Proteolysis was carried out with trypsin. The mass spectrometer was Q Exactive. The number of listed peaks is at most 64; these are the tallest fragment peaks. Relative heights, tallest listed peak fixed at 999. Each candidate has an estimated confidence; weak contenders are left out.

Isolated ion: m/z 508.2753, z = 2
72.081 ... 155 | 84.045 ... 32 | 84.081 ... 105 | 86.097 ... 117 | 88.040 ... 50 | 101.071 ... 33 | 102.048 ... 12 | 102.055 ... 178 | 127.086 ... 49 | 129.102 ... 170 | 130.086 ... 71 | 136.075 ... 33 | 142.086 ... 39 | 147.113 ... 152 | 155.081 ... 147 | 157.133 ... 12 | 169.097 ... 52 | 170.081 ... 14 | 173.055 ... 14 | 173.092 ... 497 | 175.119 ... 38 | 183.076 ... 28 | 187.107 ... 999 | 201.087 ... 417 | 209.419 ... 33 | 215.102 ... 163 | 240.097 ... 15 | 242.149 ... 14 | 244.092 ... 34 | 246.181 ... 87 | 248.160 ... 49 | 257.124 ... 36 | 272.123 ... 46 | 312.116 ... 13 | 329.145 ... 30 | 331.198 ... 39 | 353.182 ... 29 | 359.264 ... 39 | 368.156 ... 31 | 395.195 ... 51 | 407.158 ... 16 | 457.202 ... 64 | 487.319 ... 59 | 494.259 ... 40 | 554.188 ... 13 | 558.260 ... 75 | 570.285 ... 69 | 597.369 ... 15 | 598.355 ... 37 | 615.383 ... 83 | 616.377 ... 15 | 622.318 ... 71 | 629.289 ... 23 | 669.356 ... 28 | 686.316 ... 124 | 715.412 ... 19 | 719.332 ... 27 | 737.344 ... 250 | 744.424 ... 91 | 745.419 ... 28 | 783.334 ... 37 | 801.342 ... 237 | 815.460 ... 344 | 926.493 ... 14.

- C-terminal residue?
  It is lysine (K).

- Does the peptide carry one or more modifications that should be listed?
  Modifications to report: none.

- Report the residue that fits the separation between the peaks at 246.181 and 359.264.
  Here the gap is 113.083, a match for leucine or isoleucine (L/I) with its residue mass of 113.084.

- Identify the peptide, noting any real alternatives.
  AEAEQQIVK
Assignment confidence: confident, 99%
Also possible: none found

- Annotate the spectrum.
  147.113 y1, 246.181 y2, 359.264 y3, 487.319 y4, 615.383 y5, 744.424 y6, 815.460 y7, 201.087 b2, 272.123 b3, 129.102 y1-H2O, 130.086 y1-NH3, 598.355 y5-NH3, 926.493 y8-H2O, 183.076 b2-H2O, 173.092 a2, 329.145 int AEQ, 457.202 int AEQQ, 72.081 V immonium, 84.045 E-H2O immonium, 84.081 K-NH3 immonium, 86.097 L/I immonium, 101.071 Q immonium, 102.055 E immonium

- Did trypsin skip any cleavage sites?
  The peptide contains none.